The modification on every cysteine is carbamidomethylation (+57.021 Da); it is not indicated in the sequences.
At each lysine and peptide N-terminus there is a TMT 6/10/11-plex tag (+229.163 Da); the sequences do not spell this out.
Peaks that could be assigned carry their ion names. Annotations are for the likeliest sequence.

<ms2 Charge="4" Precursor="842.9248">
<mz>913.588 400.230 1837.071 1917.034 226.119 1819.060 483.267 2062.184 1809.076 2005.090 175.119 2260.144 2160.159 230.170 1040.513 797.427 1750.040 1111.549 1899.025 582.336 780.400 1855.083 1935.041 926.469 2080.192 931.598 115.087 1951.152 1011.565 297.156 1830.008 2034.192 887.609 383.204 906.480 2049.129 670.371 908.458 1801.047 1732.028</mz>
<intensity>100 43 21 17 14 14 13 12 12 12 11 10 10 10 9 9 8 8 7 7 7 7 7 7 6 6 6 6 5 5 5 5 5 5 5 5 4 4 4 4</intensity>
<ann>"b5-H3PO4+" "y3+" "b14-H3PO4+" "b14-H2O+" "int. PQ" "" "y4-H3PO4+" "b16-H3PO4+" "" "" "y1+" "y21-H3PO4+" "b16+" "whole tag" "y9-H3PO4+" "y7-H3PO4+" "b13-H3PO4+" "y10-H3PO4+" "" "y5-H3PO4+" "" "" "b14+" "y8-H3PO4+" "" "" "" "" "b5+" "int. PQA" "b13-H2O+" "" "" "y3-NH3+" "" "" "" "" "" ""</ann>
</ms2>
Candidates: {"VKSGT[+79.9663]PPRQGSITSPQANEQSVT[+79.9663]PQR": 0.55, "VKS[+79.9663]GTPPRQGSITSPQANEQSVT[+79.9663]PQR": 0.15, "VKSGTPPRQGS[+79.9663]ITSPQANEQSVT[+79.9663]PQR": 0.05, "VKSGTPPRQGSITS[+79.9663]PQANEQSVT[+79.9663]PQR": 0.05, "none of these": 0.20}
The fragments leave the site open.
Taxon: Homo sapiens | Observed mass: 3367.670 Da

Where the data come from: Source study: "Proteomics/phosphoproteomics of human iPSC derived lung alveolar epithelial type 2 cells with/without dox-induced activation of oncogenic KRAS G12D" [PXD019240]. The biological source of the sample is Homo sapiens. Sample conditions: strain: iPSC line with NKX2-1 GFP and SFTPC tdTomato reporters; material: iPSC-derived alveolar epithelial type 2 cells; genotype: doxycycline-inducible KRAS G12D in AAVS1; extract: phosphopeptide enrichment; tmt mix: doxycycline vs vehicle. Digestion of the proteins employed trypsin. For these measurements the instrument was Q Exactive HF-X. Peaks come from MaxQuant's processed lists, in which most multiply charged fragments are given as 1+.